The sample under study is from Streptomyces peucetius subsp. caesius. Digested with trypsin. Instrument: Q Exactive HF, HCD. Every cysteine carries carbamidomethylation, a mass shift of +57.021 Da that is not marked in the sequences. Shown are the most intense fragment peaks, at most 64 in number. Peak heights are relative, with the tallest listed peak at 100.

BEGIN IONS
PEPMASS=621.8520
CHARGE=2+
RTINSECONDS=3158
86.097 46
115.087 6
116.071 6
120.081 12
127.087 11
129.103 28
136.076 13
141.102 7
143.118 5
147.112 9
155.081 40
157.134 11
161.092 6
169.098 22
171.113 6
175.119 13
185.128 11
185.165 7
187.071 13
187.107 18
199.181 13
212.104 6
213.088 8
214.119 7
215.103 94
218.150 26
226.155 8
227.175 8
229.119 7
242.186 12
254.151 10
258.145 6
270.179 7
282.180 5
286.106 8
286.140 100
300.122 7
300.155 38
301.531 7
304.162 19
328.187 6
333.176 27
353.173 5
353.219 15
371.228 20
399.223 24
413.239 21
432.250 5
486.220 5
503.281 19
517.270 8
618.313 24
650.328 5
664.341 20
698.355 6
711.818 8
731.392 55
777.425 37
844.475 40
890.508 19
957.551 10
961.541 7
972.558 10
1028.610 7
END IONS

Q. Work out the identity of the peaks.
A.
- 147.112: y1
- 218.150: y2
- 333.176: y3
- 432.250: y4
- 503.281: y5
- 618.313: y6
- 731.392: y7
- 844.475: y8
- 957.551: y9
- 1028.610: y10
- 215.103: b2
- 286.140: b3
- 399.223: b4
- 129.103: y1-H2O
- 187.107: a2
- 258.145: a3
- 371.228: a4
- 143.118: internal-AV-CO
- 157.134: internal-AL-CO
- 171.113: internal-AV
- 185.128: internal-AL
- 187.071: internal-DA
- 199.181: internal-LI-CO
- 227.175: internal-LI
- 229.119: internal-LD
- 300.155: internal-DAL
- 413.239: internal-DALI
- 86.097: immonium L/I

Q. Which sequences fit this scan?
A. {"VDALILDAVDAK": 0.99}

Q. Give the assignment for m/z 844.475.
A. m/z 844.475 is labelled y8, which refers to the last 8 residues (ILDAVDAK), charge 1+.

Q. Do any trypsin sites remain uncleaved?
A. No, none.

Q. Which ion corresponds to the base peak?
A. What appears at m/z 286.140 is b3, namely the first 3 residues (VDA), charge 1+.

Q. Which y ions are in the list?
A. y1, y2, y3, y4, y5, y6, y7, y8, y9 and y10.